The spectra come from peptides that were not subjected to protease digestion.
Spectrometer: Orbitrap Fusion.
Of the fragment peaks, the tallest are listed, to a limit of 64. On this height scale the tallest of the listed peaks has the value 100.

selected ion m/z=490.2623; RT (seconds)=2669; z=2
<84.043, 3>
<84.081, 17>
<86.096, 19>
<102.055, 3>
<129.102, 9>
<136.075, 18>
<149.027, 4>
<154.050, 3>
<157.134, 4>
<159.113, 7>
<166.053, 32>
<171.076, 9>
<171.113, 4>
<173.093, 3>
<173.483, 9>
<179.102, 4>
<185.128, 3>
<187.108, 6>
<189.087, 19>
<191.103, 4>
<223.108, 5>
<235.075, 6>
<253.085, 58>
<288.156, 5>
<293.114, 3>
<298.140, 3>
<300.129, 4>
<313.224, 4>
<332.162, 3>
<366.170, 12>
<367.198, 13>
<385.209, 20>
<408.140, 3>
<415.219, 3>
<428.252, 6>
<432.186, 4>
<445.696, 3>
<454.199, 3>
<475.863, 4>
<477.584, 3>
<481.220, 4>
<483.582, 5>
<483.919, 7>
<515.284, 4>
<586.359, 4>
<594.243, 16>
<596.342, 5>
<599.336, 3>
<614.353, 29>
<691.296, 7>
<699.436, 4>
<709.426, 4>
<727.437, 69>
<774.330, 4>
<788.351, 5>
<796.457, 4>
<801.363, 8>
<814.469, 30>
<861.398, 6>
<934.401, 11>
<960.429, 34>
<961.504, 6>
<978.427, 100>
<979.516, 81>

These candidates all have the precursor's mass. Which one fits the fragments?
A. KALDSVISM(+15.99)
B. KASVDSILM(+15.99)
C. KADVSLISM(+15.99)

It's A: KALDSVISM(+15.99).

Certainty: firm
Explained peaks: 84.081 is immonium K-NH3, 86.096 is immonium L/I, 102.055 is y1-CH4SO, 166.053 is y1, 189.087 is y2-CH4SO, 235.075 is y2-H2O, 253.085 is y2, 313.224 is b3, 366.170 is y3, 415.219 is int LDSV, 428.252 is b4, 515.284 is b5, 586.359 is a6, 596.342 is b6-H2O, 614.353 is b6, 699.436 is a7, 709.426 is b7-H2O, 727.437 is b7, 796.457 is b8-H2O, 814.469 is b8, 979.516 is p